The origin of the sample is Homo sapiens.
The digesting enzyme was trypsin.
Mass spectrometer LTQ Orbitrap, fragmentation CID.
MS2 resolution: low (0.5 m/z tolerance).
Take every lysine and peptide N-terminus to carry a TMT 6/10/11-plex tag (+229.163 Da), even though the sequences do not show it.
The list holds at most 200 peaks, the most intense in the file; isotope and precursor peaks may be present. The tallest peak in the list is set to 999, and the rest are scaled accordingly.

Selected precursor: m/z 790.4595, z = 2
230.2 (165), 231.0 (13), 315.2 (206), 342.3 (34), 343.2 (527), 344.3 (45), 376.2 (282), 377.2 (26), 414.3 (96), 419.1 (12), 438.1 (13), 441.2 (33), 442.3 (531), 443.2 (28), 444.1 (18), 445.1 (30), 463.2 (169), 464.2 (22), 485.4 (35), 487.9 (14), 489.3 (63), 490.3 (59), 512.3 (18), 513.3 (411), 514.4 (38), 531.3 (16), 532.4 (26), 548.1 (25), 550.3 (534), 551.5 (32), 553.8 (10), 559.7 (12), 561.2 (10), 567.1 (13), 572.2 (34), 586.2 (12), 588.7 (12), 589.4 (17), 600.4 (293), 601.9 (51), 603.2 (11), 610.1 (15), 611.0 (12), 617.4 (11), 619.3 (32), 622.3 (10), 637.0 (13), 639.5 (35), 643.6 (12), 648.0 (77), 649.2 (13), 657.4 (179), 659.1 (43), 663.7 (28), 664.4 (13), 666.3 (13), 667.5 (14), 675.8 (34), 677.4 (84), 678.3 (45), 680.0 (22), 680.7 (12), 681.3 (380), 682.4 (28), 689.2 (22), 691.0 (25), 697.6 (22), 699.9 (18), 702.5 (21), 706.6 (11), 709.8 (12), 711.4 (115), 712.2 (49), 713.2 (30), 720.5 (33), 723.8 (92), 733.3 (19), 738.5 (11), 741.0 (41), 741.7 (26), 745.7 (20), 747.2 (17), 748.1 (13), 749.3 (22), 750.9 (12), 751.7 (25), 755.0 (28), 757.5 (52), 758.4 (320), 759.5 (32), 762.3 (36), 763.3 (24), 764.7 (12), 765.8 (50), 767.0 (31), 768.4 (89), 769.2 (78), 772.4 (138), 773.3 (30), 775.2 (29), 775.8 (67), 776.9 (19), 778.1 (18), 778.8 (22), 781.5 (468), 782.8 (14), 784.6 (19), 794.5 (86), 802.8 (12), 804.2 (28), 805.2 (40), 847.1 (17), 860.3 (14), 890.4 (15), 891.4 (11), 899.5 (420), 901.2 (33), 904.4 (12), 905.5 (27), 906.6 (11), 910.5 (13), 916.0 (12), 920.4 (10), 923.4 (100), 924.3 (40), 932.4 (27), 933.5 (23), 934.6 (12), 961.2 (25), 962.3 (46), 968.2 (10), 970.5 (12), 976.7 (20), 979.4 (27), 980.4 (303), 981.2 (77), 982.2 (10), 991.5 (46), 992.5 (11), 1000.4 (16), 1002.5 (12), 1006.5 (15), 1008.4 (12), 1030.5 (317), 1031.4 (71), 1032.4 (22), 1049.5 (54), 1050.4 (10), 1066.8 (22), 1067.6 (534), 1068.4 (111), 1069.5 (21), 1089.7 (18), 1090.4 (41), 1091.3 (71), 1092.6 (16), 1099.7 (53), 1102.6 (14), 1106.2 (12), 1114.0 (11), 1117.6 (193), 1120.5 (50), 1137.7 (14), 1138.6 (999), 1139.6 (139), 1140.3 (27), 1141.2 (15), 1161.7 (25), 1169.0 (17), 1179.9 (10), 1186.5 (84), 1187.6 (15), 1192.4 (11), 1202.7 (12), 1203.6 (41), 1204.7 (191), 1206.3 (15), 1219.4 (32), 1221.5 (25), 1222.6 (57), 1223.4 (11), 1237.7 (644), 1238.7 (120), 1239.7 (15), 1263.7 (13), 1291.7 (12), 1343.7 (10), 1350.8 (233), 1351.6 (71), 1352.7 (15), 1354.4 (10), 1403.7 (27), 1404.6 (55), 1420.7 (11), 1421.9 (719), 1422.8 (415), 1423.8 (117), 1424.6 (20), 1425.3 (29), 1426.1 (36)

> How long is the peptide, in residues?
Residue count: 11.

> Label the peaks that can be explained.
376.2,y1 +K
463.2,y2 +S
550.3,y3 +S
681.3,y4 +M
794.5,y5 +L
923.4,y6 +E
980.4,y7 +G
1067.6,y8 +S
1138.6,y9 +A
1237.7,y10 +V
343.2,b1 +L
442.3,b2 +V
513.3,b3 +A
600.4,b4 +S
657.4,b5 +G
899.5,b7 +EL
1030.5,b8 +M
1117.6,b9 +S
1204.7,b10 +S
905.5,y6-H2O
1049.5,y8-H2O
1120.5,y9-H2O
639.5,b5-H2O
768.4,b6-H2O
1186.5,b10-H2O
315.2,a1
414.3,a2
485.4,a3
781.5,p-H2O^2
377.2,y1+i
443.2,b2+i
464.2,y2+i
514.4,b3+i
551.5,y3+i
682.4,y4+i
906.6,y6-H2O+i
924.3,y6+i
1031.4,b8+i
1050.4,y8-H2O+i
1068.4,y8+i
1139.6,y9+i
1187.6,b10-H2O+i
1238.7,y10+i

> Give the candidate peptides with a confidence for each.
LVASGELMSSK
Confidence in the match: 99%

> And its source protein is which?
U5 small nuclear ribonucleoprotein 200 kDa helicase (SNRNP200, O75643), residues 244 to 254.

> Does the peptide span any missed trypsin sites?
No, none.